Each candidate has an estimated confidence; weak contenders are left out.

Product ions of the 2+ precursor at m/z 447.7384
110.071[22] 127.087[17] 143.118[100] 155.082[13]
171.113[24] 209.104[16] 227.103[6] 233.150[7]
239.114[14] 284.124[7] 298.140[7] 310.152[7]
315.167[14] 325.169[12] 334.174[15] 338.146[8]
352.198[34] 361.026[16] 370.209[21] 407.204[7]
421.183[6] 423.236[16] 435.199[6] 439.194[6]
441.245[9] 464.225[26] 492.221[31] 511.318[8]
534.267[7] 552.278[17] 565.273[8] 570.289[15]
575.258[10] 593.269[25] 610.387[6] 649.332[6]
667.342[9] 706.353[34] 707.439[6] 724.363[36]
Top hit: AVGPEAHTI [99%]
Elemental formula: C39H63N11O13; Calculated monoisotopic mass: 893.4607 Da; Mass error: +1.7 ppm; Share of listed intensity explained: 74%; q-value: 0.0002; Organism: Homo sapiens; Observed mass: 893.462 Da
Interpreted peaks: 110.071: immonium H, 127.087: int. GP-CO, 143.118: a2, 155.082: int. GP, 171.113: b2, 209.104: int. AH, 227.103: int. PE, 233.150: y2, 239.114: int. HT, 284.124: int. GPE, 298.140: int. PEA, 310.152: int. AHT, 325.169: y6-H2O++, 334.174: y6++, 338.146: int. EAH, 352.198: y3-H2O, 370.209: y3, 423.236: y4-H2O, 435.199: int. PEAH, 439.194: int. EAHT, 441.245: y4, 552.278: y5-H2O, 570.289: y5, 649.332: y6-H2O, 667.342: y6, 706.353: y7-H2O, 724.363: y7

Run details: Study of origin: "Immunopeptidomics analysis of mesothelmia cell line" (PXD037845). Sample organism: Homo sapiens. Prep note: protease digestion skipped. Analysis was carried out on Orbitrap Fusion.